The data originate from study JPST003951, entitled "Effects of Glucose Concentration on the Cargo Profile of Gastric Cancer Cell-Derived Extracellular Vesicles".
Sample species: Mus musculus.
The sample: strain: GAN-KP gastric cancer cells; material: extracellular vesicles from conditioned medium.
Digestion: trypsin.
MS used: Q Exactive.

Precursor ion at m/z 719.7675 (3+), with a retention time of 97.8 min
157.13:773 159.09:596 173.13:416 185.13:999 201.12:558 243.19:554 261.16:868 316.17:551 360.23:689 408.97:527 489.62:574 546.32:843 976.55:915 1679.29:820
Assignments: 261.16 -> y3 +GGK | 360.23 -> y4 +V | 546.32 -> y6 +SV | 976.55 -> y10 | 185.13 -> b2 +AL | 316.17 -> b3 +M | 157.13 -> a2 | 173.13 -> IS-CO internal | 201.12 -> IS internal
Top candidate: ALMVISIIVGALGM[+15.9949]LLSVVGGK (confidence 90%)
Molecular formula: C98H177N23O26S2; Share of listed intensity explained: 68%; Taxon: Mus musculus; Observed mass: 2156.281 Da; Residues whose order the peaks leave open: A1-L2, V4-L12, G13-L16, S17-V18, G20-K22